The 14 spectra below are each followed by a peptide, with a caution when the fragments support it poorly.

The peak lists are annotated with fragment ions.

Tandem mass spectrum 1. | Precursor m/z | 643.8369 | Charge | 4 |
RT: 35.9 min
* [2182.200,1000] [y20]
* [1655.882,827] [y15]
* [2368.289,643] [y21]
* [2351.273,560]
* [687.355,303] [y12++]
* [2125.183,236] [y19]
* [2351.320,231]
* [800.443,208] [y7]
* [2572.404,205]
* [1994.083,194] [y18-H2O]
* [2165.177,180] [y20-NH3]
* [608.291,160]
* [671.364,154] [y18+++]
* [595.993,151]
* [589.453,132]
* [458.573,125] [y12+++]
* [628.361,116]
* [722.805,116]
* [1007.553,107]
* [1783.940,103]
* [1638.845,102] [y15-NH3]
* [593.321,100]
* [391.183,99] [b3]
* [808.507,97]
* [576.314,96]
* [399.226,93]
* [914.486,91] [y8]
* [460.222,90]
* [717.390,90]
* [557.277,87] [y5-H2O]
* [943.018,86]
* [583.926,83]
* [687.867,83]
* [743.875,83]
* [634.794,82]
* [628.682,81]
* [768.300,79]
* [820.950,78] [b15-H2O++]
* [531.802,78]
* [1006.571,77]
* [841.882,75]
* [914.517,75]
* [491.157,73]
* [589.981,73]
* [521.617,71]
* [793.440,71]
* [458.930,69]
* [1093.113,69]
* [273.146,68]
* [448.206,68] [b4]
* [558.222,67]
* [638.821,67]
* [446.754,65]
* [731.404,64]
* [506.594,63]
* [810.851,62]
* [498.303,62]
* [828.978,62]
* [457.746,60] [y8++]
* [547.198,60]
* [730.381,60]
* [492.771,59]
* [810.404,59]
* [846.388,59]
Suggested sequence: GFWGLEVKPGKPQAYNPKNEQGK - fairly high, 90%

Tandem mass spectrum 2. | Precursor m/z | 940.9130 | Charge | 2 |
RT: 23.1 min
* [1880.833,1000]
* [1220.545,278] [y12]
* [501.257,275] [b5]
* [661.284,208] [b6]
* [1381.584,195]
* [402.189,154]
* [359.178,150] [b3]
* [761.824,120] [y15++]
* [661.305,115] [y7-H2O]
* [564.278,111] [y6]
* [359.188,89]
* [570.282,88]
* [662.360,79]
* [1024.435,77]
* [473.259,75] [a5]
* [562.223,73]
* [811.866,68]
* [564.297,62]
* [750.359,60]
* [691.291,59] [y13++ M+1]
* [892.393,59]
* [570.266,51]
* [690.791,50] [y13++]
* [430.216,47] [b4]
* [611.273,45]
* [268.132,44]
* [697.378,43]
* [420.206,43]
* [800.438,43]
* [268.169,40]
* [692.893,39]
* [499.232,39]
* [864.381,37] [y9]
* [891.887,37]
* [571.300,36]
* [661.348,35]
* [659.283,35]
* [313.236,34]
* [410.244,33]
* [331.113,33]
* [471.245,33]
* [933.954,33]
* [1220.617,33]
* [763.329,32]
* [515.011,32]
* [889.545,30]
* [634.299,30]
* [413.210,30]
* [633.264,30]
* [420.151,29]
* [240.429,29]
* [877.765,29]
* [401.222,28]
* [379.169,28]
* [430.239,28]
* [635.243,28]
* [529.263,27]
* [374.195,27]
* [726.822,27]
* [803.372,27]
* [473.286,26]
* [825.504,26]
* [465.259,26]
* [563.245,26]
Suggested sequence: VC(cam)VAAC(cam)PVC(cam)NADSGSASR - fairly high, 90%

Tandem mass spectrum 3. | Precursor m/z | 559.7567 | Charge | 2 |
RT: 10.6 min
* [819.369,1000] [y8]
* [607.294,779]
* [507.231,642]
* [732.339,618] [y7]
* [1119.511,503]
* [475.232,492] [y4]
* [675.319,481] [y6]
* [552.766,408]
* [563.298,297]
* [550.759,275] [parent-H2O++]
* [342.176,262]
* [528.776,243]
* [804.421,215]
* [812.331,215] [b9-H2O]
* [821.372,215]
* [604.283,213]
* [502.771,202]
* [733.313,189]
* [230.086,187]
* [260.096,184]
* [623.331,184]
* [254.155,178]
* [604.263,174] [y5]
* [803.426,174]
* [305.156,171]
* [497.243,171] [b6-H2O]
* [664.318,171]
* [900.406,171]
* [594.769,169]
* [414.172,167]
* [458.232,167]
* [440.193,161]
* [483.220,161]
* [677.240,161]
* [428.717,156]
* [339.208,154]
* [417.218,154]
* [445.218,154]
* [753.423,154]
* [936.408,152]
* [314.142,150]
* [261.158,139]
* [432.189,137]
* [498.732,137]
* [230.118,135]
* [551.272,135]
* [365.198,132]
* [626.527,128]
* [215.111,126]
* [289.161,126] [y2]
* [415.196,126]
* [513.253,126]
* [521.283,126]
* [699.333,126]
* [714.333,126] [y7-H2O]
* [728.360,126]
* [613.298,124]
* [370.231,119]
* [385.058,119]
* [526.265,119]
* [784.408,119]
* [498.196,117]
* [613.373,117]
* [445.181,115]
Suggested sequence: EGLSGAEGENR - high, 99%

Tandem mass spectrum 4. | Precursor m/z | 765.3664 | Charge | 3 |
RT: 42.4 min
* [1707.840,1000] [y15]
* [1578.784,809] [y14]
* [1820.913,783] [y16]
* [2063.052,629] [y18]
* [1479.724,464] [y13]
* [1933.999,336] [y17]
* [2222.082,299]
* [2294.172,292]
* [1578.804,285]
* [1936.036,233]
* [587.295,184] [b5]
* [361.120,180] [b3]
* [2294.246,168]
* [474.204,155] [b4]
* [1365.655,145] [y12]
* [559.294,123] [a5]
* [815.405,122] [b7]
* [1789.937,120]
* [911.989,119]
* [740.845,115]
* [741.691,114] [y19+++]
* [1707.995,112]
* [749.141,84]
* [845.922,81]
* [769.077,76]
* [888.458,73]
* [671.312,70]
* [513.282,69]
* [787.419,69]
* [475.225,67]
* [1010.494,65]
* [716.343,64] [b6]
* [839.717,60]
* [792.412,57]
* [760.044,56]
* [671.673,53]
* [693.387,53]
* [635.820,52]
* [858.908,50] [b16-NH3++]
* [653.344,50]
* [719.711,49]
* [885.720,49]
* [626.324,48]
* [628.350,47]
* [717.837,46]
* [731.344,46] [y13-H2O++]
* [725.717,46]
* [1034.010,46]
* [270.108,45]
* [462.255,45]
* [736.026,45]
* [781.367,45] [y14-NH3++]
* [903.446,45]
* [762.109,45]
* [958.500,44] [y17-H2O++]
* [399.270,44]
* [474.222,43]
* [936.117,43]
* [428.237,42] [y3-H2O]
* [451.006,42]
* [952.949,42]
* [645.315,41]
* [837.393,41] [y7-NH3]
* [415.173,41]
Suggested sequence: AC(cam)ELLEVNPEDAVHVGDDRR - fairly high, 90%

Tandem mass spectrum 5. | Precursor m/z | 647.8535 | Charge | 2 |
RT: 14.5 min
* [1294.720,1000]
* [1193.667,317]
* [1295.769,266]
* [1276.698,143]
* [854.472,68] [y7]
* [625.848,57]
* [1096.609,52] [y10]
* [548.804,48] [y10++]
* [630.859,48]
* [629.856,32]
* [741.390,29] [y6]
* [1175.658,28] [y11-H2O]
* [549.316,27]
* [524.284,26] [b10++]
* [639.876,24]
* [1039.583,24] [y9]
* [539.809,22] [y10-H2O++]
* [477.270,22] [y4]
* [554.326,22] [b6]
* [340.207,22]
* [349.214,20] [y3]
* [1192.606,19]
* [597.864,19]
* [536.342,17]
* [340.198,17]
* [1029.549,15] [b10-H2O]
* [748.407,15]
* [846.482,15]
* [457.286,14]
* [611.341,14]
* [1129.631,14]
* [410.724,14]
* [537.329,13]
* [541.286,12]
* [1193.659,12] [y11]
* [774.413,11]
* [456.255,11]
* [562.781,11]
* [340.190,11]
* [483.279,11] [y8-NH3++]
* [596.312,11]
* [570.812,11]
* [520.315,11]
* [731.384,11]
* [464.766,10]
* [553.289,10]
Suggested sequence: TPGGKLTYQTTK - fairly high, 90%

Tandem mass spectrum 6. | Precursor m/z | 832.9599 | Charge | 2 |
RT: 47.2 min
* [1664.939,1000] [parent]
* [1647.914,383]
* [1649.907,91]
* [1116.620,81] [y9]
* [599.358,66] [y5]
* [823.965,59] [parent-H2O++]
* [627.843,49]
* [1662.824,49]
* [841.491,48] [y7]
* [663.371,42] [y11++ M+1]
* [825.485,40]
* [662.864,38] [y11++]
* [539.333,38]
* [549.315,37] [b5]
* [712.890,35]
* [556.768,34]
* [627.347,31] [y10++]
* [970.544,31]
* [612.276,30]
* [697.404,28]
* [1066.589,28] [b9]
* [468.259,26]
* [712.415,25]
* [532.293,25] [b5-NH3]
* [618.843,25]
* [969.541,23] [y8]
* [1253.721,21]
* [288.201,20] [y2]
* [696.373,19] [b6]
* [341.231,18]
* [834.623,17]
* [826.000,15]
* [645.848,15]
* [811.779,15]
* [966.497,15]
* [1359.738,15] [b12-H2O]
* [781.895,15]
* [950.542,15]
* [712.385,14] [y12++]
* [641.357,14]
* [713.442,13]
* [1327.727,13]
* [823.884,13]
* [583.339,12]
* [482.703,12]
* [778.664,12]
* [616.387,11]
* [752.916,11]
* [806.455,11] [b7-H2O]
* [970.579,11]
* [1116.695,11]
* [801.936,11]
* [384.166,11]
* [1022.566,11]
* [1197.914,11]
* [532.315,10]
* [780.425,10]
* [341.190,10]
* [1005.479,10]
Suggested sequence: QLVAHFQEIPVDLR - high, 99%

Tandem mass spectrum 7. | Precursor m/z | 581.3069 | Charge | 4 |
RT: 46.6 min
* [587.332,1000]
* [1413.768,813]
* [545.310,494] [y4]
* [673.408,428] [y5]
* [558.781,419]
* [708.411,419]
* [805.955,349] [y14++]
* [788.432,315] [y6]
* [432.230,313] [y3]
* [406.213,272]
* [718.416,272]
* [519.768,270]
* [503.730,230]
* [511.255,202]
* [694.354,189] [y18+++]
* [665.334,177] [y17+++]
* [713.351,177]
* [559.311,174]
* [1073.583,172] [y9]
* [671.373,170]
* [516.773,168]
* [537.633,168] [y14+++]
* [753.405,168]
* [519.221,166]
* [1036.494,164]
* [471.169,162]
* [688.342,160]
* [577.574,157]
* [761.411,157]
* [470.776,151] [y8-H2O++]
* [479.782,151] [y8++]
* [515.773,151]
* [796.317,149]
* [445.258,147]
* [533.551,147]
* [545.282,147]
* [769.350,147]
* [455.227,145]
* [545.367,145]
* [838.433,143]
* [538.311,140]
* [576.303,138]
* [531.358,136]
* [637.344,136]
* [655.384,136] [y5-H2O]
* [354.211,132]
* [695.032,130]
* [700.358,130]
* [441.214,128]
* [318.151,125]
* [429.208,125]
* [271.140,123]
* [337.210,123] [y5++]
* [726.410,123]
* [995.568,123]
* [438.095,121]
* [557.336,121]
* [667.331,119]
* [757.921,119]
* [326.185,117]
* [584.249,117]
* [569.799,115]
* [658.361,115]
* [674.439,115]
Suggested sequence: KISDMHPVEIVDAVDKLQER - fairly high, 90%

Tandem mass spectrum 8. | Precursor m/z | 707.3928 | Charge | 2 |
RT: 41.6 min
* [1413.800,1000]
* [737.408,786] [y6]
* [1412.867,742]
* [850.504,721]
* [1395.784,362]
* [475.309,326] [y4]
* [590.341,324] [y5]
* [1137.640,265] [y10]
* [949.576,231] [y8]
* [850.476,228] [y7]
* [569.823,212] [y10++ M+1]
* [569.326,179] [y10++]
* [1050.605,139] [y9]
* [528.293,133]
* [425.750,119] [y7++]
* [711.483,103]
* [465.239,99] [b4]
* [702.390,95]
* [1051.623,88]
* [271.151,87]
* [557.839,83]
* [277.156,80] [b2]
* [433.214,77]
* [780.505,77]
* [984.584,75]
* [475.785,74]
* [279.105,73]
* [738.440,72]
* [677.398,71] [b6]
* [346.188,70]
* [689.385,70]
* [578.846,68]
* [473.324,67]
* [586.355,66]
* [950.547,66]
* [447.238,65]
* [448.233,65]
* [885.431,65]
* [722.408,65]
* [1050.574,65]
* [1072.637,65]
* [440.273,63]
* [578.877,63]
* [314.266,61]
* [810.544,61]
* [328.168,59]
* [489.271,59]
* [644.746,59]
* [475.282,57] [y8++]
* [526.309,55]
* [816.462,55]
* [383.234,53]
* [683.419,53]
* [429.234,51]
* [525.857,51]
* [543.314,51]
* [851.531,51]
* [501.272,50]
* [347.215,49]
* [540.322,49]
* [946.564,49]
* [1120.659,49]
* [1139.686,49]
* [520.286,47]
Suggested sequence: YLSTVLFDATRK - fairly high, 90%

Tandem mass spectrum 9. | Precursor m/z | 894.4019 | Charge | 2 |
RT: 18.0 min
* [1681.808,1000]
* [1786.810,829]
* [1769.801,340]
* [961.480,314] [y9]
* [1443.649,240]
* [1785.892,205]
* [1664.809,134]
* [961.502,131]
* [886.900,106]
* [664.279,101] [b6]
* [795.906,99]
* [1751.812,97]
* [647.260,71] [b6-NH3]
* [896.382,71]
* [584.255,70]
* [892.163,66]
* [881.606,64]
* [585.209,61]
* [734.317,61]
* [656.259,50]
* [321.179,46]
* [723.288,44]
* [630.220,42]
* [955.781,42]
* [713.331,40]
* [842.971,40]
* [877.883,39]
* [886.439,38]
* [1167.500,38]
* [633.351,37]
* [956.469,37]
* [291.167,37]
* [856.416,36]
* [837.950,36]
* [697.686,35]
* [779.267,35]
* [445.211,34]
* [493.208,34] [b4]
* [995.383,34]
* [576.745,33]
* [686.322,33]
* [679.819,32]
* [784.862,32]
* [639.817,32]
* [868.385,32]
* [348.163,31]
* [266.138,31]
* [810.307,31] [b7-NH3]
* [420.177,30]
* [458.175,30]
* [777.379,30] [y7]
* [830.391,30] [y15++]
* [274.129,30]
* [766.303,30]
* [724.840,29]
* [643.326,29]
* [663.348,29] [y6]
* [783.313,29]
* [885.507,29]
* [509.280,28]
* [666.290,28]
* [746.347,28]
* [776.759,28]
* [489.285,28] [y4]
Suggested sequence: QYSNGNYPSNSSSLNR - fairly high, 90%

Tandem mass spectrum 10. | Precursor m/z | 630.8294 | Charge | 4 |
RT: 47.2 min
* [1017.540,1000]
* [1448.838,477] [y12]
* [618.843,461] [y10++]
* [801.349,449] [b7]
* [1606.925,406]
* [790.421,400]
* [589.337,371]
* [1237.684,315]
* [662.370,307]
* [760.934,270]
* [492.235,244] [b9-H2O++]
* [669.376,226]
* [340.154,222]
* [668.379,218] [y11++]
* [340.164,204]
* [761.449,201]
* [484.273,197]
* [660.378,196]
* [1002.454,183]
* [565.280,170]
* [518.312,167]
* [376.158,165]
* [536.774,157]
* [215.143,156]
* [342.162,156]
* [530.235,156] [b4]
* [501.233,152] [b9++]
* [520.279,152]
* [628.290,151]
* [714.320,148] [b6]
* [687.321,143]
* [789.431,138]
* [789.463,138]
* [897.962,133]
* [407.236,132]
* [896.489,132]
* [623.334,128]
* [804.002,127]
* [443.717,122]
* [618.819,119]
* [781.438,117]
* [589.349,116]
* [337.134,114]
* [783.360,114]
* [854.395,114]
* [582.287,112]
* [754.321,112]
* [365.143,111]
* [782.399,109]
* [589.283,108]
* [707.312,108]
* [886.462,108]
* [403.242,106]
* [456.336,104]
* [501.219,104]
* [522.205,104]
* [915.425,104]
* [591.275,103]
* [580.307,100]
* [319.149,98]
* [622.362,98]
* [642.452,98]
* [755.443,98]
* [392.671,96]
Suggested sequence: REEDPSSLSAIVPAIEFRPHNR - low, 60%

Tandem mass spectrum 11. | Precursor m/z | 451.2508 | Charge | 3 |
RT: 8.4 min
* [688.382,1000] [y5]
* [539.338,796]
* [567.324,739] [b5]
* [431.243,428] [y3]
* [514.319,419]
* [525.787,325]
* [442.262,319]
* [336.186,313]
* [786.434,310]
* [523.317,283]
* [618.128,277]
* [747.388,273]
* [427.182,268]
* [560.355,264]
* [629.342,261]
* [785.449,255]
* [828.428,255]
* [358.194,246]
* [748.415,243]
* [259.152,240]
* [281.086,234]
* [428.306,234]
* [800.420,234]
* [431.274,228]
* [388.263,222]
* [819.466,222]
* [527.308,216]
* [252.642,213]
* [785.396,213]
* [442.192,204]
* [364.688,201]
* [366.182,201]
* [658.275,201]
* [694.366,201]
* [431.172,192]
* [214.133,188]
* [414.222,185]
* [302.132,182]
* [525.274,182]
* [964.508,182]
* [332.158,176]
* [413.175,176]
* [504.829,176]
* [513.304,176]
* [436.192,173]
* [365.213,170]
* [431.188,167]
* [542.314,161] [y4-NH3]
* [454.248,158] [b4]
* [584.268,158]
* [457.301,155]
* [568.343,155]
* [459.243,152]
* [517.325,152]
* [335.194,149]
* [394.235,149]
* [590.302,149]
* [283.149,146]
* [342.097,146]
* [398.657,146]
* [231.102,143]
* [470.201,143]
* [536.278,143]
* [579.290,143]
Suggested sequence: AREPIPEKQQR - medium, 80%

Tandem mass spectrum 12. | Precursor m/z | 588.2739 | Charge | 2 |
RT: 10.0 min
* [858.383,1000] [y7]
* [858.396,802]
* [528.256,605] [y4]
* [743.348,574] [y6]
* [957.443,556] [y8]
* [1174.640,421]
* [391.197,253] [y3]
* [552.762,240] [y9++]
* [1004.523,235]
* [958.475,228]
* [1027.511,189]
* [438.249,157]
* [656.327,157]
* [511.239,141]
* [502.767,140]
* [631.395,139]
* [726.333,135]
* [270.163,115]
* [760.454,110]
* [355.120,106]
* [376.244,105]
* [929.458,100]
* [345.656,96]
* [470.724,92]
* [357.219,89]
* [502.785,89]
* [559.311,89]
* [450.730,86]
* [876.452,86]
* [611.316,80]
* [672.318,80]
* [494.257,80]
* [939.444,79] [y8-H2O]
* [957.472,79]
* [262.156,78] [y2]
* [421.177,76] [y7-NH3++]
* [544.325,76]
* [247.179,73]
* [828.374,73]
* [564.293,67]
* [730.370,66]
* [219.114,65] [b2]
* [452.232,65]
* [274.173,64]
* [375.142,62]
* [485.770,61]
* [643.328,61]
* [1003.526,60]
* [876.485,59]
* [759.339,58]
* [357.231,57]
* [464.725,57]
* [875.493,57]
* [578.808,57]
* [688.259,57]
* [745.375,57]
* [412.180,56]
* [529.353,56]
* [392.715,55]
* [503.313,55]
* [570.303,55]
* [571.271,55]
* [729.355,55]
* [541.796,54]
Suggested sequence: AFVDSQHESR - high, 99%

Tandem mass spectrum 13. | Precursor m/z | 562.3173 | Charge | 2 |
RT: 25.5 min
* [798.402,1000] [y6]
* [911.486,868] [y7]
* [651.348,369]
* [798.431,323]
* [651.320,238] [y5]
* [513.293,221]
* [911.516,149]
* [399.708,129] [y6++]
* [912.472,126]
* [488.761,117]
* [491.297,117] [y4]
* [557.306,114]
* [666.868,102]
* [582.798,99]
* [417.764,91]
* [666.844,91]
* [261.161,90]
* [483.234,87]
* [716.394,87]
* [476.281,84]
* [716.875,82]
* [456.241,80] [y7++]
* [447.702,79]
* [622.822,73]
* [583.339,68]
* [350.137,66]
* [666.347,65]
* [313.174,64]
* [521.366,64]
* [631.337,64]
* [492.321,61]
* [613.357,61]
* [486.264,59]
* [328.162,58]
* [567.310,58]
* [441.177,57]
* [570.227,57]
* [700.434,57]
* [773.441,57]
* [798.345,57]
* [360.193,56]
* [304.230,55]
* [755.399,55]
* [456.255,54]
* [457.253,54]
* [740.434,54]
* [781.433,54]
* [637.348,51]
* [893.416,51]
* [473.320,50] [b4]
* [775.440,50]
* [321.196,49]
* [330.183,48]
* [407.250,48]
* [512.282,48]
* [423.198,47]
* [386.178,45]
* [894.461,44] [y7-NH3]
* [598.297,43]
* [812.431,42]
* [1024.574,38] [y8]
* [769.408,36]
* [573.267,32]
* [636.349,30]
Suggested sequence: VIIFC(cam)STKR - high, 99%

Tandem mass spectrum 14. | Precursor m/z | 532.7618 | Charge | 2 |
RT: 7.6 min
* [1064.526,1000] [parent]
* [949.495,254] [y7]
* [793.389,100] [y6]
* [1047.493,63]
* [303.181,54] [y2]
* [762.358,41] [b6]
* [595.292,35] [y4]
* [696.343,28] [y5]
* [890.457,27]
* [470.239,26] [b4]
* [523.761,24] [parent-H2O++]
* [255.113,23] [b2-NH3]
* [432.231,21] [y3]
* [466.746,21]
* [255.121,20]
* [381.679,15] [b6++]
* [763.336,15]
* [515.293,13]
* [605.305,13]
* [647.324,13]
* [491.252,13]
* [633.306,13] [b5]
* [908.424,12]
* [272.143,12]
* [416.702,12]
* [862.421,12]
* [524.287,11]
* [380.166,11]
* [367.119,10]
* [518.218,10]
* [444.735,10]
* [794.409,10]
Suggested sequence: DRPTYEQR - high, 99%

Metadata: Sample: Arabidopsis thaliana. Sample details: material: seedlings; time: 10 days; extract: anti-GFP immunoprecipitation. Proteins were digested with trypsin. Fragmentation: CID; instrument: timsTOF Pro.